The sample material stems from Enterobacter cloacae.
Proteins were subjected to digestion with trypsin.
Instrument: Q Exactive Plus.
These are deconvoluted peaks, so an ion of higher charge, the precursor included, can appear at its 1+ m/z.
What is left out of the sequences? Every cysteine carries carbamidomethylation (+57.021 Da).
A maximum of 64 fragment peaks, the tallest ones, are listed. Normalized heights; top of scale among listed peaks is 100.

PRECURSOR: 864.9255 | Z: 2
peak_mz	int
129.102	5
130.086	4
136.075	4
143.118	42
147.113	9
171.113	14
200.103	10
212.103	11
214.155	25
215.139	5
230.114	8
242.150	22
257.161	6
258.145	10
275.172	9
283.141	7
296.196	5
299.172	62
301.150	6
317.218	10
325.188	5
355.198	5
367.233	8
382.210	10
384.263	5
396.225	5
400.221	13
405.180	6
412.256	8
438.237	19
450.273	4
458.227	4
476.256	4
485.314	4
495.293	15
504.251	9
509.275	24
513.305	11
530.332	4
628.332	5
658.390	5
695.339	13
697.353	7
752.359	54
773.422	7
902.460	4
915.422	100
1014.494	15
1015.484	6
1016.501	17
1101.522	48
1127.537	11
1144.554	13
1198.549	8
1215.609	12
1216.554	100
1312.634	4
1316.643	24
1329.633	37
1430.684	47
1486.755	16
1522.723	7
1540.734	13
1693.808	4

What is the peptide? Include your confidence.
VAQTLDSVYGGEAYQK
P(correct): 99%

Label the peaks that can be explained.
y1-18 (129.102); y1-17 (130.086); Y immonium (136.075); a2 (143.118); y1 (147.113); b2 (171.113); int. AQ (200.103); int. QT-18 (212.103); int. TL (215.139); int. QT (230.114); y2-18 (257.161); y2-17 (258.145); y2 (275.172); int. AQT-18 (283.141); b3 (299.172); int. AQT (301.150); b4-18 (382.210); b4 (400.221); y3 (438.237); int. QTLD (458.227); b5-18 (495.293); y4 (509.275); b5 (513.305); b6 (628.332); y6 (695.339); b7-18 (697.353); y7 (752.359); y8 (915.422); y9 (1014.494); b10-18 (1016.501); y10 (1101.522); y11-18 (1198.549); y11 (1216.554); y12 (1329.633); y13 (1430.684); y14-18 (1540.734)

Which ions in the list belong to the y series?
y1, y2, y3, y4, y6, y7, y8, y9, y10, y11, y12 and y13.

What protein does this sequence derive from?
Glutamate--cysteine ligase (gshA, A0A7H8UE14), residues 412 to 427.